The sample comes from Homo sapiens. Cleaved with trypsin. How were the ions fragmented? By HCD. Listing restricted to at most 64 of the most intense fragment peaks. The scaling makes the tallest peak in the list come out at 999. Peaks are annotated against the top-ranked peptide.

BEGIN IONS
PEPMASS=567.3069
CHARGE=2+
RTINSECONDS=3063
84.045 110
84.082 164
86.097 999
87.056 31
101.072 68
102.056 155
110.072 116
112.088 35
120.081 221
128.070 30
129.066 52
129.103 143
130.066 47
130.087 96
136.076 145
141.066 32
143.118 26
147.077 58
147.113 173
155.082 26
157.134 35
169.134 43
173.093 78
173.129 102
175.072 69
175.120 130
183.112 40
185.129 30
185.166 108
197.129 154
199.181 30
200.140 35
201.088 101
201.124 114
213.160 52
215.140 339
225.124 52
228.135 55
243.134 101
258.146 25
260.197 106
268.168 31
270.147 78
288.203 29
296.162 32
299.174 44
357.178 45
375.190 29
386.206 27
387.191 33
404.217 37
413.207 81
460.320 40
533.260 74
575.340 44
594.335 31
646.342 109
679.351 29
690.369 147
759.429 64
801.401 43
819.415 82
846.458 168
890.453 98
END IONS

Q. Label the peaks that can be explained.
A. 86.097 imm. L/I, 147.113 y(1), 846.458 y(7), 84.082 imm. K-NH3, 102.056 imm. E, 129.103 y(1)-H2O, 84.045 imm. E-H2O, 646.342 y(5), 130.087 y(1)-NH3, 270.147 b(3)-H2O, 533.260 y(4), 175.072 b(2), 101.072 imm. Q, 759.429 y(6), 147.077 a(2), 357.178 b(4)-H2O, 404.217 y(3), 387.191 y(3)-NH3, 375.190 b(4), 386.206 y(3)-H2O, 258.146 y(2)-H2O

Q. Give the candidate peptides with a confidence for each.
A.
1) SSISILEQEK: 0.99
Probably mixed in: ELAEDDSILK [z=2] - 243.134 b(2), 260.197 y(2), 575.340 y(5), 690.369 y(6), 819.415 y(7), 890.453 y(8)